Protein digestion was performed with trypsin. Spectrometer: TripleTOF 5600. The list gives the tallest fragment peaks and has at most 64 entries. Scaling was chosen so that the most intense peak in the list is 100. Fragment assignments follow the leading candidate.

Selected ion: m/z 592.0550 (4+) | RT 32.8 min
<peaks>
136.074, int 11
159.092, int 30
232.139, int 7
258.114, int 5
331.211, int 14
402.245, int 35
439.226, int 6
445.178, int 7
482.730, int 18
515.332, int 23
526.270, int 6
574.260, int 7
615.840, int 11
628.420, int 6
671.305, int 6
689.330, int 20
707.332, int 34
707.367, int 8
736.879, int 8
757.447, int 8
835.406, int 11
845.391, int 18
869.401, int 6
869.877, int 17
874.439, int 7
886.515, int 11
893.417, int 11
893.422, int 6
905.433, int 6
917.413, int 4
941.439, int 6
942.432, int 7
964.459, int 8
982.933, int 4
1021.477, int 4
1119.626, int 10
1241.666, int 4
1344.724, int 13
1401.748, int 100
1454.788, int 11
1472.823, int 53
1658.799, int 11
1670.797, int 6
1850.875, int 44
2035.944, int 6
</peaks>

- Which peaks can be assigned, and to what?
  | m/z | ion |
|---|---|
| 232.139 | y2 +GR |
| 331.211 | y3 +V |
| 402.245 | y4 +A |
| 515.332 | y5 +L |
| 628.420 | y6 +L |
| 757.447 | y7 +E |
| 886.515 | y8 +E |
| 615.840 | y11^2 +STR |
| 1344.724 | y12 +N |
| 1401.748 | y13 +G |
| 707.332 | b6 |
| 893.417 | b7 +W |
| 964.459 | b8 +A |
| 482.730 | b8^2 |
| 1021.477 | b9 +G |
| 869.401 | b15^2 |
| 1850.875 | b16 +L |
| 1454.788 | y14-H2O |
| 439.226 | b4-H2O |
| 526.270 | b5-H2O |
| 689.330 | b6-H2O |
| 917.413 | b16-NH3^2 |
| 136.074 | immonium Y |
| 159.092 | immonium W |

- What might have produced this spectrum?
  KAQESYWAGNSTREELLAVGR
P(correct): 0.99